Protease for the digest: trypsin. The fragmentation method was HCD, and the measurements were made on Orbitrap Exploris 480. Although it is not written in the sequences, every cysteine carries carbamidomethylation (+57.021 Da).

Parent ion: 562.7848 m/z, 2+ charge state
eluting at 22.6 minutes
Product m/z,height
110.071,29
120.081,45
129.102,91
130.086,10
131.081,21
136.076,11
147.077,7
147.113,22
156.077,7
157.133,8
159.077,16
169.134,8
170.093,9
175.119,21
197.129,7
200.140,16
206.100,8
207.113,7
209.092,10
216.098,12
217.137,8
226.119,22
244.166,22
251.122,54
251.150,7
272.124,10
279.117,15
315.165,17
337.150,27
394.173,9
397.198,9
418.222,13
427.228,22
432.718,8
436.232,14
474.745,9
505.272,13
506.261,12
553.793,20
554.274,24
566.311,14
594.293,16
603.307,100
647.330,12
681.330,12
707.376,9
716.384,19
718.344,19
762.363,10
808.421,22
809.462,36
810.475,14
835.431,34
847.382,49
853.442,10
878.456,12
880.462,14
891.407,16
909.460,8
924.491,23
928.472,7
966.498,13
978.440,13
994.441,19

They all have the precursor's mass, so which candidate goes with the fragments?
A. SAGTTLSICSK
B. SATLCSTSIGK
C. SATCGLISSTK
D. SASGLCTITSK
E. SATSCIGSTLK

Choice A, SAGTTLSICSK. b and y ions matched to peaks: 11 for A, 4 for B, 4 for C, 5 for D and 4 for E.

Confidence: high, 99%
Identified fragments:
mz,ion
129.102,y1-H2O
130.086,y1-NH3
131.081,a2
147.113,y1
159.077,b2
216.098,b3
394.173,y3
474.745,y9-H2O^2
554.274,precursor-NH3^2
594.293,y5
707.376,y6
808.421,y7
891.407,b9
909.460,y8
966.498,y9
978.440,b10